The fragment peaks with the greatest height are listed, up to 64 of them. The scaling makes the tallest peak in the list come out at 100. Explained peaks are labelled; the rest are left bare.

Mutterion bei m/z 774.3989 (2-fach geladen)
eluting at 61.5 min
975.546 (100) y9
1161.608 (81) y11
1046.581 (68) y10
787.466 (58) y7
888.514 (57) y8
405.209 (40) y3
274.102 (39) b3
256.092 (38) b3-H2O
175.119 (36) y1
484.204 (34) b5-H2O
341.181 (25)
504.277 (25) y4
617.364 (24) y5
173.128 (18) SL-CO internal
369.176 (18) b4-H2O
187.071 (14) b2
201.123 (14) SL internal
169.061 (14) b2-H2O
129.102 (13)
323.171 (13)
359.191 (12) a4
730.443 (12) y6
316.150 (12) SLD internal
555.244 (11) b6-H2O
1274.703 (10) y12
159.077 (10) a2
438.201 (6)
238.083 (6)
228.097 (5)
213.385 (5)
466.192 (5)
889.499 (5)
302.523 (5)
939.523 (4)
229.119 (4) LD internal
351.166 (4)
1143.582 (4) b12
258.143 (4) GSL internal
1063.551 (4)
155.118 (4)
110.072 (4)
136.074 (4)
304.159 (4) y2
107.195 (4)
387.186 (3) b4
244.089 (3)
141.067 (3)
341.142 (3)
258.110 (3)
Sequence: EGSLDASTGLLVTER
Match probability: 99%
Alternatives: none
PTMs: none | Theoretical neutral mass: 1546.7839 Da | Backbone bonds with an ion: 13 of 14 | Measured neutral mass: 1546.783 Da

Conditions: The biological material was derived from Microbacterium sp. Conditions of this sample: strain: HG3. enzyme=trypsin. The data come from Q Exactive HF.